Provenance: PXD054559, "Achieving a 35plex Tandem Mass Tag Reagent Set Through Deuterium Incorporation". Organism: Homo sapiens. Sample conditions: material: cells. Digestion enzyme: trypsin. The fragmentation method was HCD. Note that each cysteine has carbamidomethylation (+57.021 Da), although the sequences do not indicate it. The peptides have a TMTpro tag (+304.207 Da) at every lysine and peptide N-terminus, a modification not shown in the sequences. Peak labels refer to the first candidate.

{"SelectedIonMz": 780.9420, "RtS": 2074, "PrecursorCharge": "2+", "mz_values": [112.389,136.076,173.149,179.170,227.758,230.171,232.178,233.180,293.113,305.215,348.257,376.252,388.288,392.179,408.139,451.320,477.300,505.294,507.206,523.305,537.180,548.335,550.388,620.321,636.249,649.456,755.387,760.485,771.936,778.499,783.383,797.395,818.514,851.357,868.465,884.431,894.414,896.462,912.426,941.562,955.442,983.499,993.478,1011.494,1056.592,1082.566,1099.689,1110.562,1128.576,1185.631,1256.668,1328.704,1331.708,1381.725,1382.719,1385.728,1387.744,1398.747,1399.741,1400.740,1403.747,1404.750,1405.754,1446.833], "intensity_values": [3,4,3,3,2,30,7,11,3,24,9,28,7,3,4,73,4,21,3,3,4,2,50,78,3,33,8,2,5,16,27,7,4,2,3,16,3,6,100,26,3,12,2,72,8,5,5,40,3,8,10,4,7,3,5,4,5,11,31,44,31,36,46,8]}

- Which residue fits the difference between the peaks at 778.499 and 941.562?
  A residue mass of 163.063, that of tyrosine (Y), matches the observed gap of 163.063.

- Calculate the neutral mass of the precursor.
  1559.869 Da, found by subtracting 1.00728 from the m/z and multiplying the difference by 2.

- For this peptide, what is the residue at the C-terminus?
  K = lysine.

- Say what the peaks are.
  * 136.076 = imm(Y)
* 293.113 = internal YE
* 305.215 = intact tag
* 348.257 = a1
* 376.252 = b1
* 392.179 = internal YEV
* 408.139 = internal EDY
* 451.320 = y1
* 477.300 = a2
* 505.294 = b2
* 507.206 = internal DYEV
* 537.180 = internal EDYE
* 550.388 = y2
* 620.321 = b3
* 649.456 = y3
* 755.387 = a4
* 760.485 = y4-18
* 771.936 = parent-18^2
* 778.499 = y4
* 783.383 = b4
* 884.431 = a5
* 894.414 = b5-18
* 912.426 = b5
* 941.562 = y5
* 983.499 = a6
* 993.478 = b6-18
* 1011.494 = b6
* 1056.592 = y6
* 1082.566 = a7
* 1110.562 = b7
* 1185.631 = y7

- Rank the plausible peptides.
  AEDYEVVK [near certain, 99%]

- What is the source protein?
  Rho-associated protein kinase 1 (ROCK1, Q13464), residues 73 to 80.

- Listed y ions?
  y1, y2, y3, y4, y5, y6 and y7.

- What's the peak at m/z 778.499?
  Ion: y4. m/z: 778.499. Corresponds to the last 4 residues (EVVK), charge 1+.